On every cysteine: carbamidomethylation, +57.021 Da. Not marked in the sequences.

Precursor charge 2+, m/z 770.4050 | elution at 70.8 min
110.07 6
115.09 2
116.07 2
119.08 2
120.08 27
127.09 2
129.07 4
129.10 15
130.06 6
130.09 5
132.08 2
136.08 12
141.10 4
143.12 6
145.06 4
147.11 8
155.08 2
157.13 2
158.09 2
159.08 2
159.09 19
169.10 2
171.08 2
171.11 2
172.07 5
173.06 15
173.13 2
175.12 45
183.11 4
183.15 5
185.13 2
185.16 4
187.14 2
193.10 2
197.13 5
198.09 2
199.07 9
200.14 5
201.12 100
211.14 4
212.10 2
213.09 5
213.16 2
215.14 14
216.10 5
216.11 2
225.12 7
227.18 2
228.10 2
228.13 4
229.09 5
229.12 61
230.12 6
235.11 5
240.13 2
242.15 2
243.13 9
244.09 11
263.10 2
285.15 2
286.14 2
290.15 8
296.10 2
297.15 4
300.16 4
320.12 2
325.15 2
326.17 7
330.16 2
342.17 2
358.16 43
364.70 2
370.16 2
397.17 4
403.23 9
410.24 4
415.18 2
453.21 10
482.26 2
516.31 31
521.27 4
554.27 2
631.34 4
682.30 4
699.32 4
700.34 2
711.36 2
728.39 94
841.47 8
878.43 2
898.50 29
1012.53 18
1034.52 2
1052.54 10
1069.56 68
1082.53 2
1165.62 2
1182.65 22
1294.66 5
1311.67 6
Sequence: DIELGNGLPDIIDR (0.99)
Modifications: none | Matched intensity: 70% | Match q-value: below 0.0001 | Source protein: Methyltransferase (PTTT1_LOCUS47753, A0A8J9X895) | Residues: 184-197 | Order not fixed by the main ion series: D1-I2
Fragment annotation: 201.12 a2, 728.39 y6, 1069.56 y10, 229.12 b2, 175.12 y1, 358.16 b3, 516.31 y4, 898.50 y8, 1182.65 y11, 1012.53 y9, 215.14 internal IE-CO, 1052.54 y10-NH3, 403.23 y3, 243.13 internal IE, 841.47 y7, 290.15 y2, 225.12 internal IE-H2O, 326.17 internal LPD, 1311.67 y12, 143.12 internal LG-CO, 229.09 internal GNG, 1294.66 y12-NH3, 172.07 internal GN, 183.15 internal LP-CO, 213.09 internal PD, 682.30 b7-NH3, 699.32 b7, 211.14 internal LP, 631.34 y5, 300.16 internal ELG, 158.09 y1-NH3, 711.36 y6-NH3, 330.16 a3, 227.18 internal II, 1165.62 y11-NH3, 342.17 internal LGNG, 285.15 internal LGN, 171.11 internal LG

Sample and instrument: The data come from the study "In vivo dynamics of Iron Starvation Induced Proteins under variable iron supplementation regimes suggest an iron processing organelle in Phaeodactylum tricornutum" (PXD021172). Sample source (organism): Phaeodactylum tricornutum. The sample: material: cells. The protease here was trypsin. Recorded on Q Exactive Plus.